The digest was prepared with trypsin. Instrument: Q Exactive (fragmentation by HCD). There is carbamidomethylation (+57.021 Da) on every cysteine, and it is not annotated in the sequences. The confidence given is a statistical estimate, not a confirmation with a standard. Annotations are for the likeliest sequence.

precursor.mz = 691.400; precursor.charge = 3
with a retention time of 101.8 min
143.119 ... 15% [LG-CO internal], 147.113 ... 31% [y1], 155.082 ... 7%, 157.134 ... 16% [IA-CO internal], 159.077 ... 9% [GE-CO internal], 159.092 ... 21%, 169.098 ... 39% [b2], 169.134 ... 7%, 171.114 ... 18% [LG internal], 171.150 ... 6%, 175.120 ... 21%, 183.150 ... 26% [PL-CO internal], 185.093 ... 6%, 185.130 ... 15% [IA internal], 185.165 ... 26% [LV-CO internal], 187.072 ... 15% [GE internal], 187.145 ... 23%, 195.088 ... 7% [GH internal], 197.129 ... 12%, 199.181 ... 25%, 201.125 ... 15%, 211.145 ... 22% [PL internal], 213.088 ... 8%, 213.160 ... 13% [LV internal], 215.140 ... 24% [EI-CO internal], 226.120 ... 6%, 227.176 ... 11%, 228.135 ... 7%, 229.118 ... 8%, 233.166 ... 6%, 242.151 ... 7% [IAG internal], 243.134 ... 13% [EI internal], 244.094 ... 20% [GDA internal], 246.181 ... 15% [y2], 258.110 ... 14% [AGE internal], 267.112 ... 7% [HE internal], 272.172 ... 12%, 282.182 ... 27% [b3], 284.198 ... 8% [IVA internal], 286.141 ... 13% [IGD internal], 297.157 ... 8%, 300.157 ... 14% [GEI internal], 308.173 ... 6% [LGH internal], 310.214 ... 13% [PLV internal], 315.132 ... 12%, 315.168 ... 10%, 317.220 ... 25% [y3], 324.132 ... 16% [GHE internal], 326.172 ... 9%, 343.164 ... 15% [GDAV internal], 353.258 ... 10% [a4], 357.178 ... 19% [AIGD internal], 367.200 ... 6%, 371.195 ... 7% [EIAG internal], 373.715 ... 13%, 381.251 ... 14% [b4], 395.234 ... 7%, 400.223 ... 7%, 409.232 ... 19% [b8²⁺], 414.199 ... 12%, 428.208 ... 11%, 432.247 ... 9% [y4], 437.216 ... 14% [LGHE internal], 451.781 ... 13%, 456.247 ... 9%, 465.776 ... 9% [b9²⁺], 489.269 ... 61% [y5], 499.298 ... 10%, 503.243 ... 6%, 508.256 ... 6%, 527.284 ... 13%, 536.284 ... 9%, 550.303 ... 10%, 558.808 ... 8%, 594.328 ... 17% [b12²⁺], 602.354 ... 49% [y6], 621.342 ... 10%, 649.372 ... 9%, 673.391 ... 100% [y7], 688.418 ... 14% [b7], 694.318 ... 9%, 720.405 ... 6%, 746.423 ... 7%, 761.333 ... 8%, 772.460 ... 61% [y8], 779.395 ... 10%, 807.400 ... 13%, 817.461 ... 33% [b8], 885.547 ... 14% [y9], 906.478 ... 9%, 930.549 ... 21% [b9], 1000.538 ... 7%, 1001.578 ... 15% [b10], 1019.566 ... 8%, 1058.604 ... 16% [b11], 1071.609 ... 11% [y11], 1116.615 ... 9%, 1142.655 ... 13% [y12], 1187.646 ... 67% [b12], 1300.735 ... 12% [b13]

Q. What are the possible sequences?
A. APLVLGHEIAGEIVAIGDAVK
Confidence: 95%
Could also be: none in contention

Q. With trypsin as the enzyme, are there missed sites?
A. There are none.

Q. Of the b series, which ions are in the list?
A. b2, b3, b4, b7, b8, b9, b10, b11, b12 and b13.

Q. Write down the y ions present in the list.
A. y1, y2, y3, y4, y5, y6, y7, y8, y9, y11 and y12.

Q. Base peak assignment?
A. Assignment for m/z 673.391: y7, i.e. the last 7 residues (AIGDAVK), charge 1+.